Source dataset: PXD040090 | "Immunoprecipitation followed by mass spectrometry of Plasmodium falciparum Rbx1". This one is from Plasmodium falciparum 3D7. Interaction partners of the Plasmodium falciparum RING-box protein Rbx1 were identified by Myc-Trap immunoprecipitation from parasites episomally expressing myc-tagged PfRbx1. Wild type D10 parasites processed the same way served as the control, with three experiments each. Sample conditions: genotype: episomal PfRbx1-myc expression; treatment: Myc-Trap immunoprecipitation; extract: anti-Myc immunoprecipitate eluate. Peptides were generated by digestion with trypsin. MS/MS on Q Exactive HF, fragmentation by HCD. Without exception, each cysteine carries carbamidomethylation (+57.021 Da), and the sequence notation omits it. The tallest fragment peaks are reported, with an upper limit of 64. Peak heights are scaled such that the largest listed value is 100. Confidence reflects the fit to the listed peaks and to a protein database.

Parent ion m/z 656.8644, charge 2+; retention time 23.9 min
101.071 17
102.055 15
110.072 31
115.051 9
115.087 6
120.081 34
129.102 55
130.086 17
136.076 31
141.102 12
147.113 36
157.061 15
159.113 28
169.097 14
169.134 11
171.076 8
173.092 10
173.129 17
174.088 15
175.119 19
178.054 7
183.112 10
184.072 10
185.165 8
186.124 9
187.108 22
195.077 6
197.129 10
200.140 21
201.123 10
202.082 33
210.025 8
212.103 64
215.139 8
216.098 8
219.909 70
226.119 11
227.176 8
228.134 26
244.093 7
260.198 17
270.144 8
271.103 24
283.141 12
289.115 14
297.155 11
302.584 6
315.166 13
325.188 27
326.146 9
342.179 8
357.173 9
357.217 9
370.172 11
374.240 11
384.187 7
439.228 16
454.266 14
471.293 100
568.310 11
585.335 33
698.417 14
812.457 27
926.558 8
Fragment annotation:
ion	m/z
y1+	147.113
y2+	260.198
y3+	374.240
y4+	471.293
y5+	585.335
y6+	698.417
y7+	812.457
b2+	187.108
y1-H2O+	129.102
y1-NH3+	130.086
y3-NH3+	357.217
y4-NH3+	454.266
y5-NH3+	568.310
b2-H2O+	169.097
b3-H2O+	283.141
b4-H2O+	370.172
a2+	159.113
internal SNS-H2O	271.103
internal SNS	289.115
internal NSL-H2O	297.155
internal NSL	315.166
internal INP	325.188
internal NPN	326.146
internal NIN	342.179
internal NINP	439.228
Rank 1: VSNSLNINPNIK (99%)
Elemental formula: C56H97N17O19; Monoisotopic mass: 1311.7147 Da; Precursor mass error: -0.3 ppm; Explained intensity: 47%; Cleavages seen: 8 of 11; Order not fixed by the main ion series: V1-S2, N3-L5